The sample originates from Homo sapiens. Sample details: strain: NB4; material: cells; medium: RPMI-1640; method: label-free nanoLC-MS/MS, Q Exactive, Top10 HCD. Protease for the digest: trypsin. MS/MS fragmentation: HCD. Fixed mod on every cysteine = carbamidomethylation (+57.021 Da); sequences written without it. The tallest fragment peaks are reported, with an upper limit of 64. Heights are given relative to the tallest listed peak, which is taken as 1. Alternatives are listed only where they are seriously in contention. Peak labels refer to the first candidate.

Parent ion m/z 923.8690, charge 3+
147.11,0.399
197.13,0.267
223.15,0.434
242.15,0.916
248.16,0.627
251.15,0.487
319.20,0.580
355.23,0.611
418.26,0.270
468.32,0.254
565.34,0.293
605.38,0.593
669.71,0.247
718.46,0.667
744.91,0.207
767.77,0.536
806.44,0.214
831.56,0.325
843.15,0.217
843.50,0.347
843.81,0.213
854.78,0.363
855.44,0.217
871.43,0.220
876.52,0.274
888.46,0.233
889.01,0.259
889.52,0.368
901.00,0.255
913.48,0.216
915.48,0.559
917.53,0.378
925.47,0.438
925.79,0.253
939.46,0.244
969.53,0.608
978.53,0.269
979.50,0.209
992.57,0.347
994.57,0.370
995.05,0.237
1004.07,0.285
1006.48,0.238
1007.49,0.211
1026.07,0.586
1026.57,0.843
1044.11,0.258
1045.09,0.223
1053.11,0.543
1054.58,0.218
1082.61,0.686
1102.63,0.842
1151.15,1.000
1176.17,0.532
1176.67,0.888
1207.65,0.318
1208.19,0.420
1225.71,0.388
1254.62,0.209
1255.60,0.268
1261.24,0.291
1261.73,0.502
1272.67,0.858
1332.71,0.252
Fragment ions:
y(1) +K 147.11
y(2) +T 248.16
y(3) +A 319.20
y(4) +V 418.26
y(5) +F 565.34
y(9) 992.57
y(12) +PQD 1332.71
y(13)²⁺ +R 744.91
y(16)²⁺ +NVV 901.00
y(17)²⁺ +H 969.53
y(18)²⁺ +L 1026.07
y(19)²⁺ +L 1082.61
y(20)²⁺ +H 1151.15
y(22)³⁺ +LL 843.15
b(3) +AAV 242.15
b(4) +L 355.23
b(5) +L 468.32
b(6) +H 605.38
b(7) +L 718.46
b(16)²⁺ 889.01
b(19)²⁺ +QTV 1053.11
b(20)²⁺ +V 1102.63
b(21)²⁺ +F 1176.17
b(22)²⁺ +V 1225.71
b(23)²⁺ +A 1261.24
b(18)-H2O²⁺ 994.57
b(18)-NH3²⁺ 995.05
b(19)-H2O²⁺ 1044.11
prec-H2O³⁺ 917.53
internal-LH-CO 223.15
internal-LH 251.15
y(18)²⁺ isotope 1026.57
b(21)²⁺ isotope 1176.67
b(23)²⁺ isotope 1261.73
Peptide: AAVLLHLLHNVVRPQDQTVVFVATK selected as M+1 - probable
Chemical formula: C127H210N36O33 | Intensity explained: 64% | Backbone bonds with an ion: 16 of 24 | Protein match: ATP-dependent RNA helicase DDX54 (DDX54, Q8TDD1) | Species: Homo sapiens | Observed mass: 2768.585 Da (M+1 peak)